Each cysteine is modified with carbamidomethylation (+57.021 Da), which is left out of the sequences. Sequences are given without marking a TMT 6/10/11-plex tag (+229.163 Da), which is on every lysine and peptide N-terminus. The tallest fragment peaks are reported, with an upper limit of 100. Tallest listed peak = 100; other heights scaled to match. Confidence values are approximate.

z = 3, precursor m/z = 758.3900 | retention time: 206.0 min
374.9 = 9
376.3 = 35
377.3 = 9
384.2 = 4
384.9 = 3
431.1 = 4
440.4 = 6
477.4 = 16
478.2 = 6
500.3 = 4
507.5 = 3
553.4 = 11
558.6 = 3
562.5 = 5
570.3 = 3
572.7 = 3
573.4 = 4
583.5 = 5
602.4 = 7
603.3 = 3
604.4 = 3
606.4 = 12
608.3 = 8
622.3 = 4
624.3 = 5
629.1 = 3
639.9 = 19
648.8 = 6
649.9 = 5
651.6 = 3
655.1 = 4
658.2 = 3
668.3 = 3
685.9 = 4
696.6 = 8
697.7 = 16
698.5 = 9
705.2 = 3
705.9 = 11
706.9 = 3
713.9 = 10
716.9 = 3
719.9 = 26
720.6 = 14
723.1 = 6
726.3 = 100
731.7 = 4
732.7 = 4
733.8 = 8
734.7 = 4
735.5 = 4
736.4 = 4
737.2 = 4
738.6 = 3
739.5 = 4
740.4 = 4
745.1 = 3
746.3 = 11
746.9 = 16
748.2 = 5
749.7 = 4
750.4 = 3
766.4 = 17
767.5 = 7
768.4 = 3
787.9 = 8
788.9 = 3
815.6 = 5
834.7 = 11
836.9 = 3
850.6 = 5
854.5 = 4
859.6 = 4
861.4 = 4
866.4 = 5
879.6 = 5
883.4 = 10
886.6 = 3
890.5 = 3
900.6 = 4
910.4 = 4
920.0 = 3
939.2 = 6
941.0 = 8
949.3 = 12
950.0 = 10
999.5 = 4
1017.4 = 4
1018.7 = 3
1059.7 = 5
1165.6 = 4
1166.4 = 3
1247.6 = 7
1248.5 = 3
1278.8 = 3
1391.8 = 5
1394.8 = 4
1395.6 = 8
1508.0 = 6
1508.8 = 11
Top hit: PLLS[Phospho]PSIDDFLCETK
Assignment confidence: 0.95
Formula: C93[13C]8H164N19[15N]2O33PS
Monoisotopic mass: 2272.1468 Da
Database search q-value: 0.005
Protein match: PEX5-related protein (Pex5l, Q8C437)
Taxon: Mus musculus
Order not fixed by the main ion series: P1-L2, S4-D9
Assignments:
y1 376.3
y10-18^2 719.9
y4 766.4
y2 477.4
b10^2 697.7
y3 606.4
b14^2 949.3
b12^2 834.7
b3 553.4
y1 13C 377.3
b9 1247.6
y4 13C 767.5
y2 13C 478.2
b2 440.4
b9^2 624.3
y5 879.6
b7-18 999.5
b14-98^2 900.6
b10 1394.8
b9 13C 1248.5

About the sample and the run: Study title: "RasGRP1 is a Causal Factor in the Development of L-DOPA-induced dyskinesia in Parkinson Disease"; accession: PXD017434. Taxon: Mus musculus. Experimental condition: material: striatum; treatment: L-DOPA; extract: phosphopeptide enrichment (Fe-NTA). Proteolysis was carried out with trypsin. Run on Orbitrap Fusion, fragmented with CID. The fragment scans are low resolution (about ±0.5 m/z).